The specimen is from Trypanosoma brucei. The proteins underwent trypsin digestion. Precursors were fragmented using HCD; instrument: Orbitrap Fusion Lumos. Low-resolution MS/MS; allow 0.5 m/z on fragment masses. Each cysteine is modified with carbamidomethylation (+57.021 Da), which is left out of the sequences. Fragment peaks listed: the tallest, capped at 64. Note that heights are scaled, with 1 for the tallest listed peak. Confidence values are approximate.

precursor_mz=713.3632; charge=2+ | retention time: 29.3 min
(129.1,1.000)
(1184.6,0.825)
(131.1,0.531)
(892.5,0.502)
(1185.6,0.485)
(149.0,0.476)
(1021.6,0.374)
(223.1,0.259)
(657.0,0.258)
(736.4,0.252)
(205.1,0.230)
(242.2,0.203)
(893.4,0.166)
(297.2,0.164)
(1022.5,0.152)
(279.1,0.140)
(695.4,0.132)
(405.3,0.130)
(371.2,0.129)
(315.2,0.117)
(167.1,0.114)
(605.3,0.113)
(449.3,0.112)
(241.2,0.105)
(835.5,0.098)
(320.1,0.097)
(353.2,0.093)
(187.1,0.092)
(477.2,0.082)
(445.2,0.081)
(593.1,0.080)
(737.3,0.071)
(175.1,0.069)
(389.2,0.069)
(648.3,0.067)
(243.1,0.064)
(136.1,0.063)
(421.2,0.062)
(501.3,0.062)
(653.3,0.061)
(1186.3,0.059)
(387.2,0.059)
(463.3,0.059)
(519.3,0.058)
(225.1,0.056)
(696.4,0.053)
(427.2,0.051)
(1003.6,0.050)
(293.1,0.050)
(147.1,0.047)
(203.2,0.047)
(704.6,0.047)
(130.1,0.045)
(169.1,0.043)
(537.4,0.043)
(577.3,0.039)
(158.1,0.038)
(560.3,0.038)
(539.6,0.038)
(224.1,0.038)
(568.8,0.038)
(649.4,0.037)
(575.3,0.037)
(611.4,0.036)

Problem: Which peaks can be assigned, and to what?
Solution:
136.1 immonium Y
158.1 y1-17
175.1 y1
225.1 b2-17
242.2 b2
387.2 b3-18
405.3 b3
477.2 y4
593.1 y10^2
605.3 y5
657.0 y11^2
704.6 precursor-18^2
736.4 y6
737.3 y6 13C
835.5 y7
892.5 y8
893.4 y8 13C
1003.6 y9-18
1021.6 y9
1022.5 y9 13C
1184.6 y10
1185.6 y10 13C

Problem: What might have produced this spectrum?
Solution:
1. LKYEGVMQSQSR (prob. 99%)

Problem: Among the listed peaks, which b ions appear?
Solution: b2 and b3.

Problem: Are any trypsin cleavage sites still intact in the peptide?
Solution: The peptide has 1, after K2.

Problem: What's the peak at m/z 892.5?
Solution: m/z 892.5 = y8; the last 8 residues (GVMQSQSR), charge 1+.